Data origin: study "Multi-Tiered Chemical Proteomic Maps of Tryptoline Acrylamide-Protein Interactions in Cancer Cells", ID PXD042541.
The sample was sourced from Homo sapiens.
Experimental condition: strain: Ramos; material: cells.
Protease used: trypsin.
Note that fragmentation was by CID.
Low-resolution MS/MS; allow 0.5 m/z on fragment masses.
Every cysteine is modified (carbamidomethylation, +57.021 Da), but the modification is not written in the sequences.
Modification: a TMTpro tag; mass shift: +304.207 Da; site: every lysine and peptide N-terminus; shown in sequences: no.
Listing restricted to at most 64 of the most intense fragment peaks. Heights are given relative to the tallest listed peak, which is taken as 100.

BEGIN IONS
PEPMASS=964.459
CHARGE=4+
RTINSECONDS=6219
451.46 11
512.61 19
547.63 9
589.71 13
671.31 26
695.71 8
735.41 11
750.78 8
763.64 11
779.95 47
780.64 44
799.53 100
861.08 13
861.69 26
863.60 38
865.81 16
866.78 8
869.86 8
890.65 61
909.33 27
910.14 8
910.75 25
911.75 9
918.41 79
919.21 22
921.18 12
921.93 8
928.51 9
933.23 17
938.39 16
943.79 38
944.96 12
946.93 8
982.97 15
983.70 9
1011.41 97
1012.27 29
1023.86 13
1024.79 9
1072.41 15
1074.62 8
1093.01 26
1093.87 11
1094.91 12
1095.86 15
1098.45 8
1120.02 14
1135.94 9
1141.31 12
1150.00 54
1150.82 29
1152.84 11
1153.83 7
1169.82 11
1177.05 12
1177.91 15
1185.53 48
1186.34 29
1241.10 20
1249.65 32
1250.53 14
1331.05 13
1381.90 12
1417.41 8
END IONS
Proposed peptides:
* ITEDFIATYQANYGFSNDGASSSTANVEDVHAR [90%]
Modifications: only the fixed ones; Chemical formula: C160[13C]7H249N43[15N]2O60; Calculated mass: 3853.7992 Da; Explained intensity: 21%; Bonds covered: 5 of 32; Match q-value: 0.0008; Source protein: 17S U2 SnRNP complex component HTATSF1 (HTATSF1, O43719); Protein positions: 63-95; Neutral mass: 3853.807 Da; Stretches of unproven order: I1-T8, Y9-A11, N12-Y13, G14-S16, N17-D18, G19-R33
Peak labels: y15++ at 750.78; y16-H2O++ at 799.53; y17++ at 865.81; y20++ at 1011.41; y22++ at 1150.00; y25++ at 1331.05